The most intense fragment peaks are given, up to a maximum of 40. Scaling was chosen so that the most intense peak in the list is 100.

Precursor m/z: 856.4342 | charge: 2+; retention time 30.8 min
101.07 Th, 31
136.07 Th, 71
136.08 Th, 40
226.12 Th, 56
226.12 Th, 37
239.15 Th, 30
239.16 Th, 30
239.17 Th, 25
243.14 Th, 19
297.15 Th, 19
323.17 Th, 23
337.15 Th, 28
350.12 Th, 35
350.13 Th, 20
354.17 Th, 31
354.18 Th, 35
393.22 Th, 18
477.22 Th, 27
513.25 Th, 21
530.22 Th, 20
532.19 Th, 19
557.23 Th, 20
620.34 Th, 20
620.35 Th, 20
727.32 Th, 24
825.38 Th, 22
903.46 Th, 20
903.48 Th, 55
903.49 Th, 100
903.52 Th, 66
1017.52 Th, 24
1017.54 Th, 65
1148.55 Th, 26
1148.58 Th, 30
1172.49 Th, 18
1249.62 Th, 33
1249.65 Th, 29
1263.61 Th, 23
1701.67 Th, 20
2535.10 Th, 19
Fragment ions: 393.22 is y(3) +RAF | 620.35 is y(5) +VQ | 903.49 is y(8) +PSV | 1017.54 is y(9) +N | 1148.58 is y(10) +M | 1249.62 is y(11) +T | 350.13 is b(3) +SDF
Top hit: SDFITMNPSVVQRAF, probability 0.99
Mods: none
Molecular formula: C76H118N20O23S
Share of listed intensity explained: 23%
Cleavages seen: 7 of 14
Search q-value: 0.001
Protein: CMP-N-acetylneuraminate-poly-alpha-2,8-sialyltransferase (ST8SIA4, Q92187)
Protein positions: 185-199

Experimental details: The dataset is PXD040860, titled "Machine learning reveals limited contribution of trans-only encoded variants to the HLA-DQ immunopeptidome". Source organism: Homo sapiens. Recorded for this sample: run type: fraction series; strain: IHW09061; material: HLA-homozygous B lymphoblastoid cells; medium: RPMI with 15% fetal bovine serum and sodium pyruvate; extract: HLA-DQ-bound peptides (SPVL3 antibody affinity eluate); fraction: RP-HPLC fraction 24. The peptides were measured without protease digestion. What were the spectra measured on? TripleTOF 5600.